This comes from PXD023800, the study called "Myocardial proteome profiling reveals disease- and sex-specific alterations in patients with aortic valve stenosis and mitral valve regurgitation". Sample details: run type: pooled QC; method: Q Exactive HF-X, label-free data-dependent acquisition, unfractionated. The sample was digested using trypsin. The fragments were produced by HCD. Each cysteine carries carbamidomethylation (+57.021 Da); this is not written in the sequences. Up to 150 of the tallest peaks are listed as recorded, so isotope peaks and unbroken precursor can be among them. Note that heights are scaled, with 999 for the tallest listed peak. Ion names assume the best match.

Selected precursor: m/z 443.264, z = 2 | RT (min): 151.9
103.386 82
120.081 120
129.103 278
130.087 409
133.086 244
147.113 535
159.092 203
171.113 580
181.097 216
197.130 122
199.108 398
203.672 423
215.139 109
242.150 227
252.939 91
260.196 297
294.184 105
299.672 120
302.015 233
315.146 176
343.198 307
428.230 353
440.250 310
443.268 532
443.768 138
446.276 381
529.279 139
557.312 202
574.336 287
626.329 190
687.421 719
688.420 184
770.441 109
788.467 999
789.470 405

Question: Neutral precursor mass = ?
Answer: 884.513 Da, calculated as (m/z − 1.00728) × 2.

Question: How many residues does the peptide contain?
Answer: Length: 7 residues.

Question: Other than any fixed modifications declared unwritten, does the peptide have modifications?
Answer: No, none.

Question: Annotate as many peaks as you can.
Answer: 129.103 is y1-H2O; 130.087 is y1-NH3; 147.113 is y1; 159.092 is Imm-W; 171.113 is a2; 181.097 is b2-H2O; 197.130 is internal TI-H2O; 199.108 is b2; 215.139 is internal TI; 242.150 is internal IQ; 260.196 is y2; 294.184 is b3-H2O; 315.146 is internal QW; 343.198 is internal TIQ; 428.230 is internal IQW; 440.250 is b4; 446.276 is y3; 529.279 is internal TIQW; 557.312 is y4-NH3; 574.336 is y4; 626.329 is b5; 687.421 is y5; 688.420 is y5 13C; 788.467 is y6; 789.470 is y6 13C

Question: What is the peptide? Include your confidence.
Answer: PTIQWIK (confidence 0.99)

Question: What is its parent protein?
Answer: Titin (TTN, Q8WZ42), residues 23500 to 23506.